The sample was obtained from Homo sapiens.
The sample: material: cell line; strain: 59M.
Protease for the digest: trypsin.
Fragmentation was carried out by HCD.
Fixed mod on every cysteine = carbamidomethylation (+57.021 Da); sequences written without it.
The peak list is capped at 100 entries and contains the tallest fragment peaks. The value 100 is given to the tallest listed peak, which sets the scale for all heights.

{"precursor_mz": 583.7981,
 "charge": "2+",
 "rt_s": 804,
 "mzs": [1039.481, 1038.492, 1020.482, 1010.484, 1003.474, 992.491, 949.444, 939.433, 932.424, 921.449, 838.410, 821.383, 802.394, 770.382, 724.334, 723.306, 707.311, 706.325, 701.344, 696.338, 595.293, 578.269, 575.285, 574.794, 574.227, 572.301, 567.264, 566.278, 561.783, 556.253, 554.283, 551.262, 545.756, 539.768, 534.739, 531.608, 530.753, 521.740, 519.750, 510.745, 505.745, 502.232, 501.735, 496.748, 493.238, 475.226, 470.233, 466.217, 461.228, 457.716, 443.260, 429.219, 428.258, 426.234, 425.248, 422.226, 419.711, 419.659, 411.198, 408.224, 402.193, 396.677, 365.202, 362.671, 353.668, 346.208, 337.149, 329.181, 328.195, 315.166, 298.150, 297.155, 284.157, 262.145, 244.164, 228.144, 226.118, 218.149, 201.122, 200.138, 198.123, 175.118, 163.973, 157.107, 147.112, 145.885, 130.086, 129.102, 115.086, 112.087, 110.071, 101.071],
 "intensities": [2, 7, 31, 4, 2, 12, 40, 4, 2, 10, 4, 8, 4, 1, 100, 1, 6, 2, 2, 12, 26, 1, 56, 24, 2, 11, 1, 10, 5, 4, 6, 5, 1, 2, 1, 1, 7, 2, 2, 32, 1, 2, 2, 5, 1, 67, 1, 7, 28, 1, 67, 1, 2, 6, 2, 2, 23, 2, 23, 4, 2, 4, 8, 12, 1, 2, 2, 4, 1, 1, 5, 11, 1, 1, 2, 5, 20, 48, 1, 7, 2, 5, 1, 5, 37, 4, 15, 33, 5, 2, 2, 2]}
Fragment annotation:
147.112 → y1 +K
218.149 → y2 +A
346.208 → y3 +Q
443.260 → y4 +P
572.301 → y5 +E
701.344 → y6 +E
802.394 → y7 +T
470.233 → y8²⁺ +H
1010.484 → y9 +A
505.745 → y9²⁺
228.144 → b2 +RA
365.202 → b3 +H
595.293 → b5 +TE
298.150 → b5²⁺
724.334 → b6 +E
362.671 → b6²⁺
821.383 → b7 +P
411.198 → b7²⁺
949.444 → b8 +Q
475.226 → b8²⁺
1020.482 → b9 +A
510.745 → b9²⁺
129.102 → y1-H2O
130.086 → y1-NH3
200.138 → y2-H2O
201.122 → y2-NH3
328.195 → y3-H2O
329.181 → y3-NH3
425.248 → y4-H2O
426.234 → y4-NH3
461.228 → y8-H2O²⁺
578.269 → b5-NH3
706.325 → b6-H2O
707.311 → b6-NH3
353.668 → b6-H2O²⁺
402.193 → b7-H2O²⁺
932.424 → b8-NH3
466.217 → b8-H2O²⁺
501.735 → b9-H2O²⁺
502.232 → b9-NH3²⁺
696.338 → a6
921.449 → a8
992.491 → a9
574.794 → precursor-H2O²⁺
575.285 → precursor-NH3²⁺
198.123 → int(PQ-CO)
226.118 → int(PQ)
297.155 → int(PQA)
101.071 → imm Q
110.071 → imm H
112.087 → imm R-NH3
Assignment: RAHTEEPQAK
Match confidence: confident
PTMs: none | Molecular formula: C48H79N17O17 | Monoisotopic mass: 1165.5840 Da | Precursor error: -2.0 ppm | Source protein: Zinc phosphodiesterase ELAC protein 2 (ELAC2, Q9BQ52) | Protein positions: 812-821 | Organism: Homo sapiens | Order taken from the database: none